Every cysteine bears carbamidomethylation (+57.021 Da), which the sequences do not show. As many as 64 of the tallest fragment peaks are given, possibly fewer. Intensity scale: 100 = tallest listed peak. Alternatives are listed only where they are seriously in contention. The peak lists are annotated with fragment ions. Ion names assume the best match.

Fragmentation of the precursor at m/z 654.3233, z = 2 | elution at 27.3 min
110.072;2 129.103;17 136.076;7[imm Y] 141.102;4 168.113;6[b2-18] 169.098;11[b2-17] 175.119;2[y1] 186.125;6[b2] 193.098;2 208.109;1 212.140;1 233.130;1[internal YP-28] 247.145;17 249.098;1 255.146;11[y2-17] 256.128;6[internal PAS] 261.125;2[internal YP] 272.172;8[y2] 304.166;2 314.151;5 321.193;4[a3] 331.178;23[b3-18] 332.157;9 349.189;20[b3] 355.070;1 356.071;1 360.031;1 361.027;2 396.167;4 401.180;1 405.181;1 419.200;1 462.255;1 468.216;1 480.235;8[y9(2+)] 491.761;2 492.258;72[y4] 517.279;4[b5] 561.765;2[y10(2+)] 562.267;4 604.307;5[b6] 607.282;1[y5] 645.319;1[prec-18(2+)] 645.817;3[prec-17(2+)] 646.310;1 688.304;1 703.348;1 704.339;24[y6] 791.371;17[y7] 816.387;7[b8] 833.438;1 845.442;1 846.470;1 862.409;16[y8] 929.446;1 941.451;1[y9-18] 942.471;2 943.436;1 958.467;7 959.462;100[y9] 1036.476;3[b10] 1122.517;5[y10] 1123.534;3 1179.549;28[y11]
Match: KGYPASPN[Deamidated]GYPR, 99%
PTMs: deamidation on N8
Formula: C59H86N16O18
Explained intensity: 79%
Backbone bonds with an ion: 10 of 11
Protein: Bone morphogenetic protein 5 (BMP5, P22003)
Protein's organism: Homo sapiens
Measured neutral mass: 1306.632 Da
Residues the ladder does not order: G9-Y10

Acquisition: Origin (species): Homo sapiens. For digestion, trypsin was used. Fragmentation type: HCD.